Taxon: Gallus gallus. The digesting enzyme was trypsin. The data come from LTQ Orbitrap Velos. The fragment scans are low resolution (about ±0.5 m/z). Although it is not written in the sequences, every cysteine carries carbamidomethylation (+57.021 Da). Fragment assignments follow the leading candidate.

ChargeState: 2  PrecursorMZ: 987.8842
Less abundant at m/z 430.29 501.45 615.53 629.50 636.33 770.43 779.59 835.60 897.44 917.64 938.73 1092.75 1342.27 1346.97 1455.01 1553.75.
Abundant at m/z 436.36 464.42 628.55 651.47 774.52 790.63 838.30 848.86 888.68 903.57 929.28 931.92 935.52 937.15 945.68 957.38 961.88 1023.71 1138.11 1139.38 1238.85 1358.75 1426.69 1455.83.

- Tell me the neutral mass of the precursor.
  1973.754 Da, obtained as 2 × (m/z − 1.00728).

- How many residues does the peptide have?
  The peptide is 16 residues long.

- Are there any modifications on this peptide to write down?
  No.

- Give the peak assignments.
  y5 at 651.47, y7 at 935.52, y10 at 1238.85, y13 at 1553.75, b5 at 636.33, b7 at 838.30, y6-H2O at 770.43, y7-H2O at 917.64, a8 at 897.44

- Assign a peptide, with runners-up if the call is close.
  TCCVDTTSDFHTCQDK (very strong, 99%)

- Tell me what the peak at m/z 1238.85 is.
  m/z 1238.85 is identified as y10, representing the last 10 residues (TSDFHTCQDK), charge 1+.

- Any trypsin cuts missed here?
  No.

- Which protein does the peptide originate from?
  Gallinacin-11 (GAL11, Q6IV20), residues 59 to 74 (other genes whose proteins hold it: 1).